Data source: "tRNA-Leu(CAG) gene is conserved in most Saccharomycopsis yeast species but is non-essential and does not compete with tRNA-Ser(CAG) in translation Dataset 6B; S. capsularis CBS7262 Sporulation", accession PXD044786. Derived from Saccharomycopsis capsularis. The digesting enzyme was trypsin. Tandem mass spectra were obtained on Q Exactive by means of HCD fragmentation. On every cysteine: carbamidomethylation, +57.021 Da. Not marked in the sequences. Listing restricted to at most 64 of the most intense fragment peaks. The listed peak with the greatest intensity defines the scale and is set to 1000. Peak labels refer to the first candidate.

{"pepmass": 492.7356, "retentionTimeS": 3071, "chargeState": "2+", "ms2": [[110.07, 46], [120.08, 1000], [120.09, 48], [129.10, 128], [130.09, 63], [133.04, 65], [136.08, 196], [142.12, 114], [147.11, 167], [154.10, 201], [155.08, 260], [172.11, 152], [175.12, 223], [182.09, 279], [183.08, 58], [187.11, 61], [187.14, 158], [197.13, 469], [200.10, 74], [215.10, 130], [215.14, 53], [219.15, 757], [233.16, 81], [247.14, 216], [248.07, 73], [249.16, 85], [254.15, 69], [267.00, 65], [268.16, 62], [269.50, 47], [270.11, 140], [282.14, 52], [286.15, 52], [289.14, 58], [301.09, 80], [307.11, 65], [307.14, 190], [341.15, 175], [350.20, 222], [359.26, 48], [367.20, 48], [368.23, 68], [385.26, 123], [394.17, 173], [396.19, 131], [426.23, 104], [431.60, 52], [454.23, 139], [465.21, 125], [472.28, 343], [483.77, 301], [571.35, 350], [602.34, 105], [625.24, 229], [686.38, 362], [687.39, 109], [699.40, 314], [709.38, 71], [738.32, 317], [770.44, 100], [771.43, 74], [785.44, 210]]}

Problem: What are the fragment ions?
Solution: imm(F) at 120.08; y1-H2O at 129.10; y1-NH3 at 130.09; imm(C(cam)) at 133.04; y1 at 147.11; a2 at 219.15; b2 at 247.14; y2 at 307.14; y3 at 394.17; y4 at 465.21; y5 at 625.24; y6 at 738.32

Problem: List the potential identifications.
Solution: FVLCASCK - near certain, 99%

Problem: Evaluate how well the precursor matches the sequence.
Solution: The m/z should be 492.7357 in theory, so the error is -0.2 ppm.